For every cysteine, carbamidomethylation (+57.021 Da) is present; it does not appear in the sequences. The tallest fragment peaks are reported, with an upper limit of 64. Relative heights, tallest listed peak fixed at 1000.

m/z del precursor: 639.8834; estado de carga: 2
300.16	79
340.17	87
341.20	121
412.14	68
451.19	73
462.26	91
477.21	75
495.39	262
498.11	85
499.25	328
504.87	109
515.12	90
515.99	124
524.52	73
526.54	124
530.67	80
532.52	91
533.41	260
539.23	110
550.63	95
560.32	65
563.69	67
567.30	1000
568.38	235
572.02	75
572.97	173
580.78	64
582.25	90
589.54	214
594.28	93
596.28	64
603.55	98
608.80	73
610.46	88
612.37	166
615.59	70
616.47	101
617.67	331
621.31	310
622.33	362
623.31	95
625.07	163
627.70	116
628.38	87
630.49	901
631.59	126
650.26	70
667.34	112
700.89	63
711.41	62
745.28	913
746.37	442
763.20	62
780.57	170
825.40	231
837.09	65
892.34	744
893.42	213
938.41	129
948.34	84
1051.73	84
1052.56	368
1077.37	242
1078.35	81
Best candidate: LININVLSVCK(+6) (99%)
Mods: a heavy SILAC label on K11
Formula: C50[13C]6H101N15O16S
Mass error: +3.9 ppm
Bonds covered: 7 of 10
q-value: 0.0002
Protein: Very-long-chain 3-oxoacyl-CoA reductase (Hsd17b12, O70503)
Protein positions: 157-167
Precursor neutral mass: 1277.752 Da
Ion assignments: 341.20 b3+, 412.14 y3+, 499.25 y4+, 594.28 y5-H2O+, 612.37 y5+, 630.49 p-H2O++, 650.26 b6-NH3+, 667.34 b6+, 711.41 y6+, 780.57 b7+, 825.40 y7+, 938.41 y8+, 1052.56 y9+

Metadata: Derived from Mus musculus. Recorded for this sample: strain: TtT/GF; material: cultured cells; silac mix: vehicle (light) and SB431542 TGFβ receptor I inhibitor (heavy); fraction: fraction 23. Enzyme: trypsin. These spectra were measured on LTQ Orbitrap. Fragments were measured at unit resolution, so match them within 0.5 m/z.